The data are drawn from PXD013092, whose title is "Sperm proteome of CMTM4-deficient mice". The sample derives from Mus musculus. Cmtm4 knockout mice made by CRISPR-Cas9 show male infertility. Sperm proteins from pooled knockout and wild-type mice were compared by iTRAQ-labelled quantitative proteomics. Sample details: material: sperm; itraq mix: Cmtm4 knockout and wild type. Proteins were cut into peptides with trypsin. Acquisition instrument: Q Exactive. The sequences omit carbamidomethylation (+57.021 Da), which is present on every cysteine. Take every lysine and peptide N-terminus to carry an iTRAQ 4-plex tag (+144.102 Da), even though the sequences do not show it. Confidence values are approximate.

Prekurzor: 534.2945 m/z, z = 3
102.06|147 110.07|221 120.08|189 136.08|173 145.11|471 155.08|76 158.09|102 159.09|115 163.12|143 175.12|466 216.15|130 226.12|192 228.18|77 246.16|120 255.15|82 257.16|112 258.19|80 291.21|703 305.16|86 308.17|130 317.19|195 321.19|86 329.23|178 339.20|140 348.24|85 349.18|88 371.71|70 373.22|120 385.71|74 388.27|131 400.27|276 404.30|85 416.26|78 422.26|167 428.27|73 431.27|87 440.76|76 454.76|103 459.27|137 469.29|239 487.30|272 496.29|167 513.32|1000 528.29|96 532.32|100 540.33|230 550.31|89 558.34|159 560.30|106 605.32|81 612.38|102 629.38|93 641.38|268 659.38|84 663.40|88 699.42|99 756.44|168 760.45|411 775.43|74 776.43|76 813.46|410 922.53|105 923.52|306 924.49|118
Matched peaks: y1 = 175.12, y3 = 416.26, y4 = 513.32, y4(2+) = 257.16, y5 = 612.38, y6 = 699.42, y7 = 756.44, y8 = 813.46, b1 = 216.15, b2 = 329.23, b3 = 400.27, b4 = 487.30, b5 = 558.34, b6 = 659.38, y1-NH3 = 158.09, y4-NH3 = 496.29, y9-H2O = 924.49, b4-H2O = 469.29, b5-H2O = 540.33, b6-H2O = 641.38, p-H2O(3+) = 528.29, PQ internal = 226.12, PQI internal = 339.20, immonium E = 102.06, cleaved tag = 145.11
Peptide matches:
- AIASATEGGSVPQIR (0.99)
PTMs: only the fixed ones | Error: -5.3 ppm | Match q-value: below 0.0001 | From protein: Apoptosis-inducing factor 1, mitochondrial (Aifm1, Q9Z0X1)